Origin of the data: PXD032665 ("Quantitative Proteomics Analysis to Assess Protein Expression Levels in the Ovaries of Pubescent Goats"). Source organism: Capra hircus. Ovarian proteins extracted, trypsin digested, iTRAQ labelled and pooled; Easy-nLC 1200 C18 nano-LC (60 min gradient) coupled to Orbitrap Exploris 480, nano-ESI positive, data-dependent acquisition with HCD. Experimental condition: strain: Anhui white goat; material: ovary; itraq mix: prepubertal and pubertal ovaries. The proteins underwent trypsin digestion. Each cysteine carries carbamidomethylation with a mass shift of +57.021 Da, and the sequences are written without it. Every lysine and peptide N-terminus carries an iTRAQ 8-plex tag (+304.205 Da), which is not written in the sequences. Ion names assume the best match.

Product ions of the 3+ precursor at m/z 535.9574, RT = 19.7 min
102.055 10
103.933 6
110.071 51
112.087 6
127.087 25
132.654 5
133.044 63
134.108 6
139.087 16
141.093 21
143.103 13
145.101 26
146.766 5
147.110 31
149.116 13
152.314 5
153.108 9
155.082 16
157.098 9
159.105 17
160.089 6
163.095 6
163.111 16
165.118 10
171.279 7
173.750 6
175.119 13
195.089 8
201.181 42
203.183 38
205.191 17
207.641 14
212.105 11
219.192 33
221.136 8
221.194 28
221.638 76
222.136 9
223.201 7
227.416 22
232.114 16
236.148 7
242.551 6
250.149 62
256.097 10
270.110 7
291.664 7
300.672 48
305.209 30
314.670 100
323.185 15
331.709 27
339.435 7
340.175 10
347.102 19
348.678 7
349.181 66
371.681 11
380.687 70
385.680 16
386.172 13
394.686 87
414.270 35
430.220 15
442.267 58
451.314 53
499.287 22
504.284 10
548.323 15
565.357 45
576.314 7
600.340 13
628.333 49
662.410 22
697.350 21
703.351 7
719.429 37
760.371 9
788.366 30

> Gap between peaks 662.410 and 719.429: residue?
For a gap of 57.019, the match is glycine (G), with residue mass 57.021.

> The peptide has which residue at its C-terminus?
K = lysine.

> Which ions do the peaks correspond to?
mz,ion
451.314,y1
565.357,y2
662.410,y3
331.709,y3(2+)
719.429,y4
442.267,b1
221.638,b1(2+)
499.287,b2
250.149,b2(2+)
628.333,b3
314.670,b3(2+)
788.366,b4
394.686,b4(2+)
548.323,y2-17
385.680,b4-18(2+)
414.270,a1
600.340,a3
760.371,a4
127.087,internal GP-28
155.082,internal GP
347.102,internal GEC
102.055,immonium E
110.071,immonium H
133.044,immonium C(cam)
305.209,whole tag

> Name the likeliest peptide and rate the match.
#1 HGECVGPNK: confident, 99%

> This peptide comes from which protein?
Nephronectin (NPNT, A0A452F806), residues 83 to 91 (shared; other genes: 2).